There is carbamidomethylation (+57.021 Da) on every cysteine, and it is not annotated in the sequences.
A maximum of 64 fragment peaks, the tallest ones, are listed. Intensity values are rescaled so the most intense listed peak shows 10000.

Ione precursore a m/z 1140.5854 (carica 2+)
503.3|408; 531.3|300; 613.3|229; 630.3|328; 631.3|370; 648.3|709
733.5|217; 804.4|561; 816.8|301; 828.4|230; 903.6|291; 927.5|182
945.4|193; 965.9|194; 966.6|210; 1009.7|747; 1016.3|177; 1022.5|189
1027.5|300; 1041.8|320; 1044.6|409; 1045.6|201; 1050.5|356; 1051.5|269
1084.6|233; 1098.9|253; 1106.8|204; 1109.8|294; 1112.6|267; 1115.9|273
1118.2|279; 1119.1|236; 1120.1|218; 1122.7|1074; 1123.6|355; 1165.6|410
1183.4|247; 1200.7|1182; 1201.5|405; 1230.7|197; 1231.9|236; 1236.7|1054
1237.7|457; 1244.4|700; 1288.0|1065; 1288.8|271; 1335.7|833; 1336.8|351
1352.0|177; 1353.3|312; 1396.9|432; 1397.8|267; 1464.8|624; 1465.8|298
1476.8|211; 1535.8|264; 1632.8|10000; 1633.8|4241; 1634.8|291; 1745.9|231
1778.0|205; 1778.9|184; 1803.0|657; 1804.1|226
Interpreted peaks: y5 at 503.3, y7 +MV at 733.5, y8 +A at 804.4, y9 +V at 903.6, y10 +F at 1050.5, y11 +D at 1165.6, y12 +A at 1236.7, y13 +V at 1335.7, y14 +E at 1464.8, y15 +A at 1535.8, y16 +P at 1632.8, y17 +L at 1745.9, y18 +G at 1803.0, y20++ +SQ at 1009.7, b6 at 648.3, b9 +PAE at 945.4, b10 +V at 1044.6, b12 +AD at 1230.7, b14 +FV at 1476.8, b17 +AMV at 1778.0, b6-H2O at 630.3, b6-NH3 at 631.3, b9-H2O at 927.5, b10-NH3 at 1027.5, b10 isotope at 1045.6, y10 isotope at 1051.5, y12 isotope at 1237.7, y13 isotope at 1336.8, y14 isotope at 1465.8, y16 isotope at 1633.8, b17 isotope at 1778.9, y18 isotope at 1804.1
Ranking:
* YVSQGLPAEVADFVAMVLADGK, 0.99
Theoretical neutral mass: 2279.1508 Da
Mass error: +2.4 ppm
Share of listed intensity explained: 69%
Bonds covered: 14 of 21
Protein match: C3H1-type domain-containing protein (CHLRE_11g476200v5, A0A2K3D8C6)
Organism: Chlamydomonas reinhardtii
Observed mass: 2279.156 Da
Order taken from the database: Y1-V2, S3-Q4, M16-V17, L18-K22

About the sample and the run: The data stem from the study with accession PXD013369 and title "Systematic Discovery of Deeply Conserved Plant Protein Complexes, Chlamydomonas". Sample organism: Chlamydomonas reinhardtii. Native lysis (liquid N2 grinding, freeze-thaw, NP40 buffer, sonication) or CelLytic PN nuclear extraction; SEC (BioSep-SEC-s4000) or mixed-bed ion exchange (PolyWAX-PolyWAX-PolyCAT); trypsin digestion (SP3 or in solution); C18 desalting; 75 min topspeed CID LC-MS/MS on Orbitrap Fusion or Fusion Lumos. Recorded for this sample: run type: fraction series; material: whole cells; fraction: 50. Digestion enzyme: trypsin. The fragments were produced by CID. Fragment masses are of low resolution, good to about 0.5 m/z.